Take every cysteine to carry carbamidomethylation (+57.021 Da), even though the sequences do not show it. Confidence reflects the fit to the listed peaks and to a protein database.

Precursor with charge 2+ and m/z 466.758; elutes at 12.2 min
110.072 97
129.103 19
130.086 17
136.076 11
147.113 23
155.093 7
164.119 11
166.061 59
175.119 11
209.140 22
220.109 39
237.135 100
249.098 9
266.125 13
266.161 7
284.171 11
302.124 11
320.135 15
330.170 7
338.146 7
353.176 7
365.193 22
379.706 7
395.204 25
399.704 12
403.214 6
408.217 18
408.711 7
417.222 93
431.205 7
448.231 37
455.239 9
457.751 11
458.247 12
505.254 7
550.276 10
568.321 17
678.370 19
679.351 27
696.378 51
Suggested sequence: VHQINGHK (confidence 0.99)
Molecular formula: C40H65N15O11
Explained intensity: 62%
Protein: Protein kinase C eta type (PRKCH, P24723)
Organism: Homo sapiens
Measured neutral mass: 931.501 Da
Peaks accounted for:
b2 237.135
immonium H 110.072
y7^2 417.222
y6 696.378
y6-NH3 679.351
y1 147.113
a2 209.140
b3 365.193
y1-H2O 129.103
y5 568.321
y1-NH3 130.086
int. HQ 266.125
precursor-NH3^2 458.247
y2 284.171
precursor-H2O^2 457.751
y4 455.239
y7-NH3^2 408.711
y2-H2O 266.161

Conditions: The sample originates from Homo sapiens. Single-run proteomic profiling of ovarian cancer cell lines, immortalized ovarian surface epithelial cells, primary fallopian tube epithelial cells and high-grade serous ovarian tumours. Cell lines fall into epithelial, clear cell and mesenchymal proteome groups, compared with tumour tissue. Digestion protease: trypsin. Acquired with HCD fragmentation.